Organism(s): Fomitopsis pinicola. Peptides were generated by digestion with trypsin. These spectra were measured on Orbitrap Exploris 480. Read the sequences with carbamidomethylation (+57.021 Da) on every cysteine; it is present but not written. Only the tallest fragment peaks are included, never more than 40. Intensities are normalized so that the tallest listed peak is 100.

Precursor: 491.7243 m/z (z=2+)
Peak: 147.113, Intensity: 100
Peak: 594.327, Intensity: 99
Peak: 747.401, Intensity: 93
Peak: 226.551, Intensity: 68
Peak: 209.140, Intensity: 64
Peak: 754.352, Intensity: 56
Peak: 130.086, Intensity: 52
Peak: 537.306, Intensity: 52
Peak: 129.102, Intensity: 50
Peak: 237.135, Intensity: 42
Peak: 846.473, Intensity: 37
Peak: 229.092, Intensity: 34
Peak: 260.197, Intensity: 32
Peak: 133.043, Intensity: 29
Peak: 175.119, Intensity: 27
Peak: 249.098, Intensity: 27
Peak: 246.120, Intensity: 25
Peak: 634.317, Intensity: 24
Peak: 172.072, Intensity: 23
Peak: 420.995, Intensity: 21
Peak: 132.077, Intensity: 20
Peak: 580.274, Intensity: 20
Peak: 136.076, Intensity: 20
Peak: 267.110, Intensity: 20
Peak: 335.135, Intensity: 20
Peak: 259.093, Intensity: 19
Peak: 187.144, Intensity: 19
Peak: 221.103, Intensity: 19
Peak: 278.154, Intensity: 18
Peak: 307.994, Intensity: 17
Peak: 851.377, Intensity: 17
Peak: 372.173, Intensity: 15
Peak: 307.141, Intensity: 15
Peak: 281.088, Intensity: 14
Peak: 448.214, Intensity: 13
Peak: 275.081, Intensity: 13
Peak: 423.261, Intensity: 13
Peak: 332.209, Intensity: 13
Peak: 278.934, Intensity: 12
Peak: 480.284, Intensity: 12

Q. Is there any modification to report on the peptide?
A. No reportable modification.

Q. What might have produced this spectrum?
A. GGNCGGGYIK
Probability correct: 99%

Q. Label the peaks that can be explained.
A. 129.102 = y1-H2O; 130.086 = y1-NH3; 133.043 = imm C(cam); 136.076 = imm Y; 147.113 = y1; 172.072 = int GGG; 229.092 = b3; 260.197 = y2; 275.081 = int CGG; 335.135 = int GGGY; 423.261 = y3; 480.284 = y4; 537.306 = y5; 594.327 = y6; 754.352 = y7; 851.377 = y8-NH3
Likely also present: HVLSVGSER, charge 2, m/z 492.27; its peaks: 175.119 = y1; 237.135 = b2; 448.214 = y4; 634.317 = y6; 747.401 = y7; 846.473 = y8